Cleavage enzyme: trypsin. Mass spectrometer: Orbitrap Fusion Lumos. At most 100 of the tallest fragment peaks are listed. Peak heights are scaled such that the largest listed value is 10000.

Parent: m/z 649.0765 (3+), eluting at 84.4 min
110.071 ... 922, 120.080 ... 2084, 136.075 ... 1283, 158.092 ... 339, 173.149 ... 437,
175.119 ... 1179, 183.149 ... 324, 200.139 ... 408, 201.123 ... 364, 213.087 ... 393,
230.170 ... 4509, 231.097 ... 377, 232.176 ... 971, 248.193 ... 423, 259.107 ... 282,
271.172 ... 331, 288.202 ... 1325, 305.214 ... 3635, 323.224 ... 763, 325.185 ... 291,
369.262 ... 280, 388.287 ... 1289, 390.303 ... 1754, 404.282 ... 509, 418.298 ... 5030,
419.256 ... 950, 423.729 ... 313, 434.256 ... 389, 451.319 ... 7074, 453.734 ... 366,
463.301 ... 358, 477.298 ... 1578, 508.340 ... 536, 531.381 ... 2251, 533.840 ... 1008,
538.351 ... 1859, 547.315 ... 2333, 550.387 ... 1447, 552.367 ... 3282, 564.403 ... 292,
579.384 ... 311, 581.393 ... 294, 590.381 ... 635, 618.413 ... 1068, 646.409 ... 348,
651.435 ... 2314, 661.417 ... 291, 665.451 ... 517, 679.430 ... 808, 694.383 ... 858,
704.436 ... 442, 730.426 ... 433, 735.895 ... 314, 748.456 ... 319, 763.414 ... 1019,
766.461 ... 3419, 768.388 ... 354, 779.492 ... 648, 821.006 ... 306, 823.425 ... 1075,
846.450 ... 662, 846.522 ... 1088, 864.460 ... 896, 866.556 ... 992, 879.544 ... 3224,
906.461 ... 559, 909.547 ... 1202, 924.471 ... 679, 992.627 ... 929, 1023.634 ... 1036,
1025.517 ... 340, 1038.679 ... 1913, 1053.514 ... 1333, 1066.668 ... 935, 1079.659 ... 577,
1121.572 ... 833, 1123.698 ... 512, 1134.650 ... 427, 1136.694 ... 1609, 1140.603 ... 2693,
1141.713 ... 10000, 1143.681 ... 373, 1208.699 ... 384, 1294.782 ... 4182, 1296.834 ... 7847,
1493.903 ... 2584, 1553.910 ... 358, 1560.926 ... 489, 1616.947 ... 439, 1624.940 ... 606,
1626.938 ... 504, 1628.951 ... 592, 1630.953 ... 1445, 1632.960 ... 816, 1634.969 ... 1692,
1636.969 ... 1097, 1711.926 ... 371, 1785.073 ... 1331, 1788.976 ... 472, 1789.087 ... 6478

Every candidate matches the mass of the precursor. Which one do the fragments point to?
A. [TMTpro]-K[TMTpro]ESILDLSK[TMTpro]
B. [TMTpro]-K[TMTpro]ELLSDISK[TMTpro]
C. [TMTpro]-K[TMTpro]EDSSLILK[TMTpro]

A, [TMTpro]-K[TMTpro]ESILDLSK[TMTpro].

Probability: 99%
Assignments:
- y1+, 451.319
- b6+, 1294.782
- tag ion, 305.214
- y4+, 766.461
- y5+, 879.544
- y3+, 651.435
- a4+, 1038.679
- y2+, 538.351
- b3++, 477.298
- b4++, 533.840
- b2+, 866.556
- b4+, 1066.668
- y6+, 992.627
- b5++, 590.381
- y7+, 1079.659
- b7++, 704.436
- y8+, 1208.699
- y4-H2O+, 748.456
- b1++, 369.262